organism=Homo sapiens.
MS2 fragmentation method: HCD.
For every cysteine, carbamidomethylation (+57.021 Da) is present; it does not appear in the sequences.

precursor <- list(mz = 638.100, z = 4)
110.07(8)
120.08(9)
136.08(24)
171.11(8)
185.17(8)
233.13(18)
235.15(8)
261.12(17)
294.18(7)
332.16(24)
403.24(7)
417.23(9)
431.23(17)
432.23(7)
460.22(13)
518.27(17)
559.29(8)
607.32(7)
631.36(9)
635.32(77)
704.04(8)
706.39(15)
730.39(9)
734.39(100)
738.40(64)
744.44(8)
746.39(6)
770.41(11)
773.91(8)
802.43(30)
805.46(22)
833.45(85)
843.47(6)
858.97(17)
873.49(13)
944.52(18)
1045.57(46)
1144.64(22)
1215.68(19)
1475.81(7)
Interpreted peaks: 294.18 (y2), 518.27 (y4), 631.36 (y5), 744.44 (y6), 873.49 (y7), 944.52 (y8), 1045.57 (y9), 1144.64 (y10), 1215.68 (y11), 1475.81 (y13), 738.40 (y13²⁺), 773.91 (y14²⁺), 802.43 (y15²⁺), 858.97 (y16²⁺), 635.32 (b5), 734.39 (b6), 833.45 (b7), 417.23 (b7²⁺), 607.32 (a5), 706.39 (a6), 805.46 (a7), 171.11 (internal-IG), 233.13 (internal-PY-CO), 261.12 (internal-PY), 332.16 (internal-APY), 431.23 (internal-PYAV), 110.07 (imm. H), 120.08 (imm. F), 136.08 (imm. Y)
Call: RYVSEVVIGAPYAVTAELLSHFK (99%)
Chemical formula: C119H185N29O33; Calculated monoisotopic mass: 2548.3690 Da; Matched intensity: 89%; Backbone bonds with an ion: 15 of 22; From protein: Ethanolamine-phosphate cytidylyltransferase (PCYT2, Q99447); Neutral mass: 2548.371 Da; Stretches of unproven order: R1-E5, P11-Y12, S20-H21, F22-K23